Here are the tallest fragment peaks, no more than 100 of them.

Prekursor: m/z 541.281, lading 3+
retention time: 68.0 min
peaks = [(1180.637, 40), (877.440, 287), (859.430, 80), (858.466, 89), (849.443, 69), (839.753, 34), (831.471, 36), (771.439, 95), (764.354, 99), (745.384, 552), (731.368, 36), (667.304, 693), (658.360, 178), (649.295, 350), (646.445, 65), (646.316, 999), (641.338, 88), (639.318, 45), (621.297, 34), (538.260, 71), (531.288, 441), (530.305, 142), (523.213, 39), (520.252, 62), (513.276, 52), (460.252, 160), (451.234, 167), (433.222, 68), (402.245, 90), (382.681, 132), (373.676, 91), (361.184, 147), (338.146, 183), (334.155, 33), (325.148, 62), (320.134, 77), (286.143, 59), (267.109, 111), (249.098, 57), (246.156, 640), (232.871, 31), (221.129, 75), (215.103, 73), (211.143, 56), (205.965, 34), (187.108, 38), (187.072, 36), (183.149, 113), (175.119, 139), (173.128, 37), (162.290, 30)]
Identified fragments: y1 +R 175.119 | y2 +A 246.156 | y3 +D 361.184 | y4 +V 460.252 | y5 +A 531.288 | y6 +D 646.316 | y7 +V 745.384 | y8 +L 858.466 | b2 +EH 267.109 | b3 +A 338.146 | b4 +L 451.234 | b5 +S 538.260 | b6 +E 667.304 | b6++ 334.155 | b7 +P 764.354 | b7++ 382.681 | b8 +L 877.440 | y5-H2O 513.276 | b2-H2O 249.098 | b3-H2O 320.134 | b4-H2O 433.222 | b5-H2O 520.252 | b6-H2O 649.295 | b6-H2O++ 325.148 | b7-H2O++ 373.676 | b8-H2O 859.430 | a8 849.443 | internal PL-CO 183.149 | internal DA 187.072 | internal VD-CO 187.108 | internal PL 211.143 | internal VD 215.103
What it could be:
1) EHALSEPLVDAVDAR (probable)
Backbone bonds with an ion: 13 of 14
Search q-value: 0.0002
Protein match: type I protein arginine methyltransferase (RvY_17075-1, A0A1D1W0V5)
Species: Ramazzottius varieornatus
Observed mass: 1620.821 Da
Residues whose order the peaks leave open: E1-H2

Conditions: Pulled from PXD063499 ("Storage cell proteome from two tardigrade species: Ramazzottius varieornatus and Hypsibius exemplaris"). Organisms in this study: Ramazzottius varieornatus and Hypsibius exemplaris. Two tardigrade species with different desiccation tolerance were compared by proteomics of their isolated storage cells, aiming to identify protein differences that could explain the tolerance disparity. Storage cells were isolated from starved adult animals of each species. Sample conditions: material: storage cells; treatment: starved 48 h. Peptides were generated by digestion with trypsin. These are HCD spectra acquired on Orbitrap Exploris 480.